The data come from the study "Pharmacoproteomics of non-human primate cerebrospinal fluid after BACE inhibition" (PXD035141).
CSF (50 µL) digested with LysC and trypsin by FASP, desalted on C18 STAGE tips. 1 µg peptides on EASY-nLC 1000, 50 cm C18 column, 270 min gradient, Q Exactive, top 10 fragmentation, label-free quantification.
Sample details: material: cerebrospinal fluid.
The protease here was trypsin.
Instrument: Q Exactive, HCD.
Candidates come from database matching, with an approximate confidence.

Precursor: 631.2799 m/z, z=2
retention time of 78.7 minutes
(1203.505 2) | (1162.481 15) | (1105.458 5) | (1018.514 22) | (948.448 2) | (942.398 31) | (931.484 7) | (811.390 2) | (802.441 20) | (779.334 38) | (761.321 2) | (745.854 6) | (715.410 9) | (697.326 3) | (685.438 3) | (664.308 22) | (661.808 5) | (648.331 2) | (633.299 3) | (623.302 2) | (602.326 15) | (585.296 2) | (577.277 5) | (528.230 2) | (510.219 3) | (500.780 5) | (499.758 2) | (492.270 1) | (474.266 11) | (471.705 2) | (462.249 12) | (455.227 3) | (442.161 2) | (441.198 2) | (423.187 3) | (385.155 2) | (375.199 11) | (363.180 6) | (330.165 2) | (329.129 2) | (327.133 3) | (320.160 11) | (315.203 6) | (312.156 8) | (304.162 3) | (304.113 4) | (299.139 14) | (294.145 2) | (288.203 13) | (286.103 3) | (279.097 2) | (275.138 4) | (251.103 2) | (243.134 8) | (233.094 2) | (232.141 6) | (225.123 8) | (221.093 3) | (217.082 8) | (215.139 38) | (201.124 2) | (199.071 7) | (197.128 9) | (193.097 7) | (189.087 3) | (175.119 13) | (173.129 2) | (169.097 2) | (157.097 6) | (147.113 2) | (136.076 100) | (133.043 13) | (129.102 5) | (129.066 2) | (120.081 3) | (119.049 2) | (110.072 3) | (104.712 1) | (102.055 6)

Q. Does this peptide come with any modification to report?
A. No, nothing to report.

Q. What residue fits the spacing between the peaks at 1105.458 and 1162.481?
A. A residue mass of 57.021, that of glycine (G), matches the observed gap of 57.023.

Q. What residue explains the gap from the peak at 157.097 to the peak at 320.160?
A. For a gap of 163.063, the match is tyrosine (Y), with residue mass 163.063.

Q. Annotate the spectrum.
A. 175.119: y1 | 232.141: y2 | 363.180: y3 | 462.249: y4 | 577.277: y5 | 664.308: y6 | 779.334: y7 | 942.398: y8 | 471.705: y8²⁺ | 1105.458: y9 | 1162.481: y10 | 157.097: b2 | 320.160: b3 | 761.321: y7-H2O | 129.102: a2 | 193.097: internal GY-CO | 221.093: internal GY | 251.103: internal YD-CO | 279.097: internal YD | 299.139: internal YY-CO | 327.133: internal YY | 442.161: internal YYD | 136.076: imm(Y)

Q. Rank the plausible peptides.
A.
* VGYYDSDVMGR 0.99
Probably mixed in: ELSESLQVAER (2+), giving 243.134: b2 | 304.162: y2 | 330.165: b3 | 375.199: y3 | 474.266: y4 | 602.326: y5 | 715.410: y6 | 802.441: y7 | 931.484: y8 | 1018.514: y9